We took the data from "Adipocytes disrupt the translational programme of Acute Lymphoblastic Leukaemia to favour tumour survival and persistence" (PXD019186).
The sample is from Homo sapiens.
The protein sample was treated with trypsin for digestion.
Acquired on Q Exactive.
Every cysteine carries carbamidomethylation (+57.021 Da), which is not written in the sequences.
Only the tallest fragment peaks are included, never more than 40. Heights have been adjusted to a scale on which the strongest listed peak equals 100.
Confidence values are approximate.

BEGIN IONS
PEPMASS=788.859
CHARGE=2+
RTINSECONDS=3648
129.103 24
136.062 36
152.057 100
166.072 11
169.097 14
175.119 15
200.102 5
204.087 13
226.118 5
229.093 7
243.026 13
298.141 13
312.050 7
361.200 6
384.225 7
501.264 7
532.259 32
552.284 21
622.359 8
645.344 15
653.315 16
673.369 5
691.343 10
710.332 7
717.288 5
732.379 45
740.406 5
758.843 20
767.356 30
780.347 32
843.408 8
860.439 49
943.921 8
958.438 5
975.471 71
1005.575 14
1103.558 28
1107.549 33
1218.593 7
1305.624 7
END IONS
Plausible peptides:
#1 (carb)-NNSDKDQSLGNWR 90%
Modified residues: carbamylation on the N-terminus
Elemental formula: C63H97N23O25
Theoretical neutral mass: 1575.7026 Da
Explained intensity: 48%
Cleavages seen: 11 of 12
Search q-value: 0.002
Order not shown by the fragments: G10-N11
Peaks accounted for:
- y1, 175.119
- y2, 361.200
- y4, 532.259
- y9++, 552.284
- y5, 645.344
- y11++, 653.315
- y12++, 710.332
- b6, 717.288
- y6, 732.379
- parent-NH3++, 780.347
- y7-NH3, 843.408
- y7, 860.439
- y8-NH3, 958.438
- y8, 975.471
- y9, 1103.558
- y10, 1218.593
- y11, 1305.624